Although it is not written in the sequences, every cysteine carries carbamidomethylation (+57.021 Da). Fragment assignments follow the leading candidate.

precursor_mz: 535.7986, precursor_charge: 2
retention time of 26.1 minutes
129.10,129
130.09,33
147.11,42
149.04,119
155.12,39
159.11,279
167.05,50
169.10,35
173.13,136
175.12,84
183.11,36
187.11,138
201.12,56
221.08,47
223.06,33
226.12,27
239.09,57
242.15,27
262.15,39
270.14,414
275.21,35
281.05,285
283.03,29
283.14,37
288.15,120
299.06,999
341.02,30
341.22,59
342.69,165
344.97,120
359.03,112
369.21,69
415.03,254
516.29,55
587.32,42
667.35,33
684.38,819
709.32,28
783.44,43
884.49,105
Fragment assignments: {"159.11": "a2+", "169.10": "b2-H2O+", "173.13": "int VT-CO", "175.12": "y1+", "183.11": "int VT-H2O", "187.11": "b2+", "201.12": "int VT", "270.14": "b3-H2O+", "283.14": "int PAN", "288.15": "b3+", "342.69": "y6++", "369.21": "b4-H2O+", "516.29": "y4+", "587.32": "y5+", "667.35": "y6-NH3+", "684.38": "y6+", "783.44": "y7+", "884.49": "y8+"}
Possible identities:
1. SVTVPANVQR, 0.99
Calculated monoisotopic mass: 1069.5880 Da; Error: -5.0 ppm; Explained intensity: 51%; Backbone bonds with an ion: 6 of 9; From protein: Aminoacyl tRNA synthase complex-interacting multifunctional protein 2 (AIMP2, Q13155); Organism: Homo sapiens

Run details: The sample under study is from Homo sapiens. Peptides were fragmented with HCD.